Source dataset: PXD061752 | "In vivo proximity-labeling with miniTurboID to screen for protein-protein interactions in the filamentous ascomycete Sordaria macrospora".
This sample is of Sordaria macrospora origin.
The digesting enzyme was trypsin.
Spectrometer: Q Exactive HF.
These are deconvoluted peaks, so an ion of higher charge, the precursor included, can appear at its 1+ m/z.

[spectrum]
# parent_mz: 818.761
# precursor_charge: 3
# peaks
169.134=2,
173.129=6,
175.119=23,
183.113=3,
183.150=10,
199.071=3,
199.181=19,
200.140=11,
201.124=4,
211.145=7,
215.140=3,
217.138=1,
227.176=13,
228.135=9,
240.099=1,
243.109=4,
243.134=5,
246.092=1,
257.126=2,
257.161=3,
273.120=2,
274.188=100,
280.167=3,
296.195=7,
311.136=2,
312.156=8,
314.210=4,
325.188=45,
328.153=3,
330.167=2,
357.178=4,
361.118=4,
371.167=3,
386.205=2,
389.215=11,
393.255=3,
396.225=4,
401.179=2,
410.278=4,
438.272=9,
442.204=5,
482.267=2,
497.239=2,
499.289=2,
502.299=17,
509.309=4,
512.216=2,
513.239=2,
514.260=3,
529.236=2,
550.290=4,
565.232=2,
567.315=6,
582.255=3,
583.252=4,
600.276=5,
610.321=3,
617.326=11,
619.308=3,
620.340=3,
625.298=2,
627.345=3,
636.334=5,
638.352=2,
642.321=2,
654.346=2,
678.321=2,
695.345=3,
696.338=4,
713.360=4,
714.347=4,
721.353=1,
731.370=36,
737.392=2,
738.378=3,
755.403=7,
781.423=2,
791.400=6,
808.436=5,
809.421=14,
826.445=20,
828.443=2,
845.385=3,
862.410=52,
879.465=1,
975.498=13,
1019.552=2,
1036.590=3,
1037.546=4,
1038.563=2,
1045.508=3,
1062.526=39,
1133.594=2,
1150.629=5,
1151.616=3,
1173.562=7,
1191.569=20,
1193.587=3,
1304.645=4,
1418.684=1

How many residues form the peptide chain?
Length: 22 residues.

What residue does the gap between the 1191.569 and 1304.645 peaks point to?
For a gap of 113.076, the match is leucine or isoleucine (L/I), with residue mass 113.084.

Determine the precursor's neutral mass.
Neutral mass: 2453.261 Da; formula: (m/z − 1.00728) × 3.

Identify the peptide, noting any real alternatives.
ILSANQQAPLNIESLMNDIDVR, probability 99%

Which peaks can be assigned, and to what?
173.129	internal-LS-CO
175.119	y1
183.113	internal-LS-H2O
183.150	internal-PL-CO
199.181	a2
200.140	internal-LN-CO
201.124	internal-LS
211.145	internal-PL
215.140	internal-IE-CO
227.176	b2
228.135	internal-LN
243.109	internal-NQ
243.134	internal-IE
246.092	internal-MN
257.126	internal-QQ
257.161	y2-NH3
273.120	internal-SAN
274.188	y2
296.195	b3-H2O
312.156	internal-IES-H2O
314.210	b3
325.188	internal-PLN
330.167	internal-IES
357.178	internal-NIE
361.118	internal-MND
371.167	internal-NQQ
386.205	internal-LSAN
389.215	y3
396.225	internal-APLN
401.179	internal-SANQ
438.272	internal-PLNI
442.204	internal-ANQQ
482.267	b5-NH3
499.289	b5
502.299	y4
567.315	internal-PLNIE
610.321	b6-NH3
617.326	y5
627.345	b6
654.346	internal-PLNIES
713.360	y6-H2O
714.347	y6-NH3
731.370	y6
737.392	b7-H2O
738.378	b7-NH3
755.403	b7
808.436	b8-H2O
809.421	b8-NH3
826.445	b8
845.385	y7-NH3
862.410	y7
975.498	y8
1019.552	b10-NH3
1036.590	b10
1045.508	y9-NH3
1062.526	y9
1133.594	b11-NH3
1150.629	b11
1173.562	y10-H2O
1191.569	y10
1304.645	y11
1418.684	y12

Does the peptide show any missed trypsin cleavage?
No missed cleavages.

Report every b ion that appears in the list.
b2, b3, b5, b6, b7, b8, b10 and b11.

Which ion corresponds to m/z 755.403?
Assignment for m/z 755.403: b7, i.e. the first 7 residues (ILSANQQ), charge 1+.

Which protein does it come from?
Heat shock protein Hsp88 (SMACR_01721, A0A8S8ZYJ1), residues 275 to 296.